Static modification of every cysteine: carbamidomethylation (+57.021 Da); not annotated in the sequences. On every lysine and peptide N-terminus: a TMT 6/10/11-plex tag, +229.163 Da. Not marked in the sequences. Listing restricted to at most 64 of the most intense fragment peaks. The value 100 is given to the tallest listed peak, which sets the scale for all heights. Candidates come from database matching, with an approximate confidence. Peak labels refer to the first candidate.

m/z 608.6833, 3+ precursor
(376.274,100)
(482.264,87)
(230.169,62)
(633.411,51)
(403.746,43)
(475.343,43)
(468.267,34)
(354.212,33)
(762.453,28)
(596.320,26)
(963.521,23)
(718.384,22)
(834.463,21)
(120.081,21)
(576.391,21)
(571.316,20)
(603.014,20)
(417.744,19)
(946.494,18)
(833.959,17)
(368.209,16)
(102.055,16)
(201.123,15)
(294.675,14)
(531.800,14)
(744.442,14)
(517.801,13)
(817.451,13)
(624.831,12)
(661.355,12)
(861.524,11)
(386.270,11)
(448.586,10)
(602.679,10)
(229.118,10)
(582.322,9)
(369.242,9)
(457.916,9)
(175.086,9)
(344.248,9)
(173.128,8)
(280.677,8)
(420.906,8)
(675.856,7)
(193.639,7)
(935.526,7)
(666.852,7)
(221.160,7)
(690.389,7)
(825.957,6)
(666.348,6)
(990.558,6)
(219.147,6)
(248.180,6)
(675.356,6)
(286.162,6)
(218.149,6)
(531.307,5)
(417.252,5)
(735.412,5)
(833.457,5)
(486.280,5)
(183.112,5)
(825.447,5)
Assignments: 102.055 = Imm-E; 120.081 = Imm-F; 173.128 = internal-TV-CO; 183.112 = internal-TV-H2O; 193.639 = b1++; 201.123 = internal-TV; 229.118 = internal-VE; 230.169 = tag ion; 286.162 = b2-NH3++; 294.675 = b2++; 368.209 = b3++; 376.274 = y1; 386.270 = b1; 417.744 = b4++; 475.343 = y2; 482.264 = b5++; 531.800 = b6++; 571.316 = b2-NH3; 576.391 = y3; 596.320 = b7++; 602.679 = parent-H2O+++; 603.014 = parent-NH3+++; 624.831 = b8++; 633.411 = y4; 666.348 = b9-H2O++; 666.852 = b9-H2O++ M+1; 675.356 = b9++; 675.856 = b9++ M+1; 718.384 = b3-NH3; 735.412 = b3; 744.442 = y5-H2O; 762.453 = y5; 817.451 = b4-NH3; 861.524 = y6; 935.526 = a5; 946.494 = b5-NH3; 963.521 = b5; 990.558 = y7
ID: RW[Oxidation]FVEVEGTVK
Assignment confidence: probable
Modifications: oxidation on W2
Chemical formula: C79[13C]8H136N18[15N]2O22
Calculated monoisotopic mass: 1823.0347 Da
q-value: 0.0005
Protein match: Acetyl-CoA carboxylase 1 (Acaca, Q5SWU9)
Organism: Mus musculus
Observed mass: 1823.028 Da
Residues whose order the peaks leave open: none

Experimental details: In terms of species, the sample is from Mus musculus. Experimental condition: material: CD4+ T cell blasts; extract: streptavidin affinity purification; mixed: p110δ-AviTag vs control pull-down, unstimulated vs TCR-stimulated. Proteolysis was carried out with trypsin. Spectra were recorded on Q Exactive Plus using HCD fragmentation.